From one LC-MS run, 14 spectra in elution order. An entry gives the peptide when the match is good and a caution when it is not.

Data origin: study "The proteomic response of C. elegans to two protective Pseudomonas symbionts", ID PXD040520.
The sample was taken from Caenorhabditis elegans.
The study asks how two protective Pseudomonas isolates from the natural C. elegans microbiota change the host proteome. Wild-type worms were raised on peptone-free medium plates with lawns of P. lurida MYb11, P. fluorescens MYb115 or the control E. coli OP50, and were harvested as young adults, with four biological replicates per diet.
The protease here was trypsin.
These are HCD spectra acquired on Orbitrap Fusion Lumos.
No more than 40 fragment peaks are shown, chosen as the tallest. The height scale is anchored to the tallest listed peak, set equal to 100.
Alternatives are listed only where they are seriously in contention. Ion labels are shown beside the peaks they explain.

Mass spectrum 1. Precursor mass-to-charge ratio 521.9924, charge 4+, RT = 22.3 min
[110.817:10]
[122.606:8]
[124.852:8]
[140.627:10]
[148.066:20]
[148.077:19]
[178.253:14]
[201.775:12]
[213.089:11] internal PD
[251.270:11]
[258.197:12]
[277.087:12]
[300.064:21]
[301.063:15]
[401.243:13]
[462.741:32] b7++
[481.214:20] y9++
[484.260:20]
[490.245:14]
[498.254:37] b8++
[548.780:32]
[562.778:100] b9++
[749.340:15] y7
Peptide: QRPREEQAEPDGTDEAEK, 0.60
Precursor neutral mass: 2083.940 Da

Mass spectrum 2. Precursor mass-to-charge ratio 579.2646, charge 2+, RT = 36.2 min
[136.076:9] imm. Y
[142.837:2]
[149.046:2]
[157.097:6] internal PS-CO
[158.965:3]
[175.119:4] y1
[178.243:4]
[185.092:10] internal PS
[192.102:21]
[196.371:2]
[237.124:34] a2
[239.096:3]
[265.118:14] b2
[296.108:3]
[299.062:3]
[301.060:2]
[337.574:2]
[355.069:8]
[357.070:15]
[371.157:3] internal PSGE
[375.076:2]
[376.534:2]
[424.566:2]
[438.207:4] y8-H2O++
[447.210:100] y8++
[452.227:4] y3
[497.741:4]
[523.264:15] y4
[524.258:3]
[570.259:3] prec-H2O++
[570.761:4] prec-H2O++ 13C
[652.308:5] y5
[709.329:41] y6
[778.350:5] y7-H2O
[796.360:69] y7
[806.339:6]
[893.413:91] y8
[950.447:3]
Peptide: YTPSGEANYR, 0.99
Mods: none | From protein: Fibronectin type-III domain-containing protein (let-805, Q9UB28) | Organism: Caenorhabditis elegans | Precursor neutral mass: 1156.515 Da

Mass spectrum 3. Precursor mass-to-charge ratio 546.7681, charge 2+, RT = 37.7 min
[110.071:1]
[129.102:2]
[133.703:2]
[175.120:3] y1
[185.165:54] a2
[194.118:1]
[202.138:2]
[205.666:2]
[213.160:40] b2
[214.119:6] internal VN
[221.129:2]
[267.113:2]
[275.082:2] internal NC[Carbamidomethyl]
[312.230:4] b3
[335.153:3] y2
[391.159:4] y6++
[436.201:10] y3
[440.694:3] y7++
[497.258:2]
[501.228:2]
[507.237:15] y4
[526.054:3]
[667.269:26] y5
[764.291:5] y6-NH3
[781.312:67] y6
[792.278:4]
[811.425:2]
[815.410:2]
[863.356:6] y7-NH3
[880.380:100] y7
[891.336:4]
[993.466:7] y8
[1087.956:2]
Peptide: VIVNC[Carbamidomethyl]ATC[Carbamidomethyl]R, 0.99
Mods: carbamidomethylation on C5 and carbamidomethylation on C8 | Precursor neutral mass: 1091.522 Da

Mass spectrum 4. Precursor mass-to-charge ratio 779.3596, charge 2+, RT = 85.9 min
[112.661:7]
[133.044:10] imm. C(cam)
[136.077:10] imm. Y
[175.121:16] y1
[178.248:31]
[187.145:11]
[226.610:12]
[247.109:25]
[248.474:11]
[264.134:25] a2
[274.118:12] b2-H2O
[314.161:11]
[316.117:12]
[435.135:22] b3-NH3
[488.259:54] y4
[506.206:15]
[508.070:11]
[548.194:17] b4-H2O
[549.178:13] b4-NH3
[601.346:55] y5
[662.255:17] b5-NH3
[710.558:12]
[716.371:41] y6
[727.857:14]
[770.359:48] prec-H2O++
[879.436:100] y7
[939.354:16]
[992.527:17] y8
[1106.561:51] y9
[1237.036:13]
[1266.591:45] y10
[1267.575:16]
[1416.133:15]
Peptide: QYC[Carbamidomethyl]NIYDIGQQR, 0.99
Mods: carbamidomethylation on C3 | From protein: Peptidase A1 domain-containing protein (asp-12, O01531) | Organism: Caenorhabditis elegans | Precursor neutral mass: 1556.705 Da

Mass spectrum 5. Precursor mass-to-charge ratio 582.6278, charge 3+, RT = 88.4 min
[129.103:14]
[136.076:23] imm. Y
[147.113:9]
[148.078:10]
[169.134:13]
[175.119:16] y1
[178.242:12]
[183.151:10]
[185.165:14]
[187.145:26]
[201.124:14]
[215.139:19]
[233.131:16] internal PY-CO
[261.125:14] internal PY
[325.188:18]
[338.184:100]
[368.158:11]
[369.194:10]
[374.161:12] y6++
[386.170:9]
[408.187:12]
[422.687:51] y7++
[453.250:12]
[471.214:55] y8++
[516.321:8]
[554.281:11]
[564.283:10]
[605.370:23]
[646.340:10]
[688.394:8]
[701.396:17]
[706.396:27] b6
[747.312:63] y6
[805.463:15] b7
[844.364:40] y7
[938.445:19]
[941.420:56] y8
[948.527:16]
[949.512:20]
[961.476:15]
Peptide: GKLPYFVPPPGC[Carbamidomethyl]EER, 0.90
Mods: carbamidomethylation on C12 | From protein: Nucleolar GTP-binding protein 2 (ngp-1, Q9XXN4) | Organism: Caenorhabditis elegans | Precursor neutral mass: 1744.862 Da

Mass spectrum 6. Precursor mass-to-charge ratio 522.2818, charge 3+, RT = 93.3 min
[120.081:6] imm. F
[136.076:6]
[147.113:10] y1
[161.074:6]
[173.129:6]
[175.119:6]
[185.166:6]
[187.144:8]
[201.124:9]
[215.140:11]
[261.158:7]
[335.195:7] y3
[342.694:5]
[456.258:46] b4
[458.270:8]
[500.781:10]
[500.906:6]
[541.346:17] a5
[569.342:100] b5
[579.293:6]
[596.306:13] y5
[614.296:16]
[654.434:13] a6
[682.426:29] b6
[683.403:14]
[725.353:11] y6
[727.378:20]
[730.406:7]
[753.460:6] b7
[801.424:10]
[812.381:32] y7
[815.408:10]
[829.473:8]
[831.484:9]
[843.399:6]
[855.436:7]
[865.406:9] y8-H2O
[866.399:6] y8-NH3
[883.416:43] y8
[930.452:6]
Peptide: RGLELIASENFTSK, 0.99
Mods: none | From protein: Serine hydroxymethyltransferase (mel-32, P50432) | Organism: Caenorhabditis elegans | Precursor neutral mass: 1563.824 Da

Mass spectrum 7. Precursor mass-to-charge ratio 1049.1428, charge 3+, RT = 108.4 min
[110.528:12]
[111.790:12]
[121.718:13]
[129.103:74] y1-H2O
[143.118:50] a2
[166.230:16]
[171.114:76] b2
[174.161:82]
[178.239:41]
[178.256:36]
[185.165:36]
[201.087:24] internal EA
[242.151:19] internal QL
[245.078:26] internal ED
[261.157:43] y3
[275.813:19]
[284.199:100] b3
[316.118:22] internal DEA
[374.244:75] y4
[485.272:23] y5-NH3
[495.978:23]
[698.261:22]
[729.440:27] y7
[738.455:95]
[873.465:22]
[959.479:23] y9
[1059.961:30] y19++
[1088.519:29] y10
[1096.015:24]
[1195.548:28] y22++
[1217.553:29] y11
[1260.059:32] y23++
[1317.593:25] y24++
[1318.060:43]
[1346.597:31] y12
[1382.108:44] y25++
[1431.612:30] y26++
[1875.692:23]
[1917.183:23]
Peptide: AVIVEDEAEAAEAEEKDEEEDDVQQLGGK, 0.90
Mods: none | From protein: RNA helicase (ddx-27, Q95XM9) | Organism: Caenorhabditis elegans | Precursor neutral mass: 3144.407 Da

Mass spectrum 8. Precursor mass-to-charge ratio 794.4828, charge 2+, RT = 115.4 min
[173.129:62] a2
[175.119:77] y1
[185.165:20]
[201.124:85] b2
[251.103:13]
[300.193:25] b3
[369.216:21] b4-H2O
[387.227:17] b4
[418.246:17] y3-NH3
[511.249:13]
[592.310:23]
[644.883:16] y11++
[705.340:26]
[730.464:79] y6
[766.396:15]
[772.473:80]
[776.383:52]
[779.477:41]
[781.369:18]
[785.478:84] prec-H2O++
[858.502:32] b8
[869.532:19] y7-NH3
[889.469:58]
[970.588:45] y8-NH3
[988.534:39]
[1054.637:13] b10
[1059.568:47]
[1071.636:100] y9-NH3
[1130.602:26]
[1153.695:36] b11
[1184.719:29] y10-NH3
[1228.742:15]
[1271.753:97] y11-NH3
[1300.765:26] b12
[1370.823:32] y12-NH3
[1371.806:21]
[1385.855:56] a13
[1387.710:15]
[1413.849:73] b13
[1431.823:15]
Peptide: SIVSLTTRPVVFLR, 0.99
Mods: none | From protein: Vitellogenin-2 (vit-2, P05690) | Organism: Caenorhabditis elegans | Precursor neutral mass: 1586.951 Da

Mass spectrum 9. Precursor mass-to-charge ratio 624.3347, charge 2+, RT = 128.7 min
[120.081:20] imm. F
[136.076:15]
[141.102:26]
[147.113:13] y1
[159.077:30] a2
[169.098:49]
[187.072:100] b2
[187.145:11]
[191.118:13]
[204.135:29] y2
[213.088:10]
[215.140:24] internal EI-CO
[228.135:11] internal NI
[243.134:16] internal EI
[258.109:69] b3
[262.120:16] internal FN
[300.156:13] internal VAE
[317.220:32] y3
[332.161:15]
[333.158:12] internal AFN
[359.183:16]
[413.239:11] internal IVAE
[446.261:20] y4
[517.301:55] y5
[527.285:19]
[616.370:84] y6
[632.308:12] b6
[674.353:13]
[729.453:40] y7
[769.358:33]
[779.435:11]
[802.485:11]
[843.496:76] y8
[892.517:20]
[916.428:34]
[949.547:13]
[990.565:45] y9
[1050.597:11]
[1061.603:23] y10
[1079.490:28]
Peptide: DAAFNIVAEIGK, 0.99
Mods: none | From protein: V-type proton ATPase 116 kDa subunit a 2 (vha-5, G5EEK9) | Organism: Caenorhabditis elegans | Precursor neutral mass: 1246.655 Da

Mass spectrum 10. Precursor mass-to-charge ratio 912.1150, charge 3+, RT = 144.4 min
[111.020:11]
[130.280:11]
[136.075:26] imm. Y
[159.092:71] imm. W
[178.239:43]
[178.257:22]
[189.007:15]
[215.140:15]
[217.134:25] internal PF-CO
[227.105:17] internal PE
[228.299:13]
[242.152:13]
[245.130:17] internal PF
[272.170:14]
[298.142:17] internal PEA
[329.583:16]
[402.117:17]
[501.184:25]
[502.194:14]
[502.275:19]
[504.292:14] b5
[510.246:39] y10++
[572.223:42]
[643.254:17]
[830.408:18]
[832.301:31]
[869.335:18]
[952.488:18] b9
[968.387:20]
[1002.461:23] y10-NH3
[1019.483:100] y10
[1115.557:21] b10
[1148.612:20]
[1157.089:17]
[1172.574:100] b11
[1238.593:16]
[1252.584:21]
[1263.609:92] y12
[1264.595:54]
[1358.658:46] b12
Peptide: LGPHVVGYEYGWIPFPEAANFDAGK, 0.90
Mods: none | From protein: Nematode Specific Peptide family (nsph-4.2, G5ECF8) | Organism: Caenorhabditis elegans | Precursor neutral mass: 2733.323 Da

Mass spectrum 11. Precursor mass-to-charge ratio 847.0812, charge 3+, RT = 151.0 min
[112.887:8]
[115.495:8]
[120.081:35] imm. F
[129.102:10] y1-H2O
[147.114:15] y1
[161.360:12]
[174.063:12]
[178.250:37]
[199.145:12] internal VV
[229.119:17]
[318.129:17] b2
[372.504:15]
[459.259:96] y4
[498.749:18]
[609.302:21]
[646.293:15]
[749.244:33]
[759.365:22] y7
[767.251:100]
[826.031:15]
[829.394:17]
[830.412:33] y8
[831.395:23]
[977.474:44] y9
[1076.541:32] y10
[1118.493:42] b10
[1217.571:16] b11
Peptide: MWITNSGEAQVFVVFANADPSQK, 0.90
Mods: none | From protein: Short/branched chain specific acyl-CoA dehydrogenase, mitochondrial (acdh-1, H2KZG6) | Organism: Caenorhabditis elegans | Precursor neutral mass: 2538.222 Da

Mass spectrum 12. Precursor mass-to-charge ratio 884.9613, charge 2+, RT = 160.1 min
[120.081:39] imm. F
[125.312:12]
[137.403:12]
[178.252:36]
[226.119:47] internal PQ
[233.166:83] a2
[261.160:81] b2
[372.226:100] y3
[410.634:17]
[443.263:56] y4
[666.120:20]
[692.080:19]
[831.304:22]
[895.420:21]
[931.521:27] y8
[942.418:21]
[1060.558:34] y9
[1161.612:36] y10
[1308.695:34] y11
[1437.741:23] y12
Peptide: FLAEFTELFDIAPQK, 0.99
Mods: none | From protein: Transmembrane matrix receptor MUP-4 (mup-4, Q21281) | Organism: Caenorhabditis elegans | Precursor neutral mass: 1767.908 Da

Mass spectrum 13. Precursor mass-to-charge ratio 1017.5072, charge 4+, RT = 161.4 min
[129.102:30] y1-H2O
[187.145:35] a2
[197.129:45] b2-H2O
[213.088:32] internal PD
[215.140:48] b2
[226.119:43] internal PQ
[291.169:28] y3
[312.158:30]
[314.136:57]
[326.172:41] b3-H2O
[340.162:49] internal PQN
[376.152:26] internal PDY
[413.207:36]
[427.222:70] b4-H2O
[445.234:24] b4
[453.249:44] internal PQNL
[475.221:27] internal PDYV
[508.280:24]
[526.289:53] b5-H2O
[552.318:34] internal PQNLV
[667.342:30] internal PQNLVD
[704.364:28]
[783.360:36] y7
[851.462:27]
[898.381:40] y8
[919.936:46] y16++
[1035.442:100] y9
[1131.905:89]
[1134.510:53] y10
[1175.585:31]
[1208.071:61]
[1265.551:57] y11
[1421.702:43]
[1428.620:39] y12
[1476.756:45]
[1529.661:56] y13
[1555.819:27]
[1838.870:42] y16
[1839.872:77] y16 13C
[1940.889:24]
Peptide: LTETVMPQNLVDALKPDYVTPLVTYMVHDSFEESGK, 0.90
Mods: none | From protein: SCP2 domain-containing protein (dhs-28, Q21481) | Organism: Caenorhabditis elegans | Precursor neutral mass: 4066.000 Da

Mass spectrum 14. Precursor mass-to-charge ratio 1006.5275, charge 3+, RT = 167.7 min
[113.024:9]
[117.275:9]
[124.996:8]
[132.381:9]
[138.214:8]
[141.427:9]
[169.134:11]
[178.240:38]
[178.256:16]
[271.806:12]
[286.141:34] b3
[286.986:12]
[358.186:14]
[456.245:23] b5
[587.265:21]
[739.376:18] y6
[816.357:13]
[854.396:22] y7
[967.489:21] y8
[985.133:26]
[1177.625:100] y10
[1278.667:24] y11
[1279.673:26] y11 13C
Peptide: AVDVAITEIITGEDAQLTPLLDSYQVSR, 0.90
Mods: none | From protein: ABC transporter domain-containing protein (abt-4, Q9TXV8) | Organism: Caenorhabditis elegans | Precursor neutral mass: 3016.561 Da